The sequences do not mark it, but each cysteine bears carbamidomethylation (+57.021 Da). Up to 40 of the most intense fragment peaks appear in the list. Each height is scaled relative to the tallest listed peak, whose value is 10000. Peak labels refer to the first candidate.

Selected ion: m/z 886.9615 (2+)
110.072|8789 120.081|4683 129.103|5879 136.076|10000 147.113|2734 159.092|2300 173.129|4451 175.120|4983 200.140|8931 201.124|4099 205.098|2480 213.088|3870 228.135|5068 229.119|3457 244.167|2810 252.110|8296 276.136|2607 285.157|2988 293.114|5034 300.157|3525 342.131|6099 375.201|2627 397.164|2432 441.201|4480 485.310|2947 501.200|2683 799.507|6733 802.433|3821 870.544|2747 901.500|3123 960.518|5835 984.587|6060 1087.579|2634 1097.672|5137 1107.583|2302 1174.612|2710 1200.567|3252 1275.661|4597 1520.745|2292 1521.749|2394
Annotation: 129.103 (y1-H2O) | 147.113 (y1) | 159.092 (imm W) | 200.140 (a2) | 228.135 (b2) | 244.167 (y2) | 285.157 (b3) | 802.433 (y7) | 901.500 (y8) | 1087.579 (y9) | 1174.612 (y10) | 1275.661 (y11)
Putative peptide: NLGGGVTSWVLETTNPK
How sure: 99%
Theoretical neutral mass: 1771.9105 Da
Precursor mass error: -1.1 ppm
Bonds covered: 9 of 16
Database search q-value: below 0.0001
Looks chimeric with: HNYSYFPIFIDAER [z=2] - 175.120 (y1) | 252.110 (b2) | 375.201 (y3) | 960.518 (y8) | 1107.583 (y9) | 1520.745 (y12)

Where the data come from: The sample: organism: mouse cecal microbiota; treatment: 100% U-13C glucose labelling; medium: deoxygenated M9 medium with 0.3 g/L sodium thioglycolate; setting: anaerobic incubation. The digesting enzyme was trypsin. Data were collected with HCD fragmentation on Orbitrap Fusion Lumos.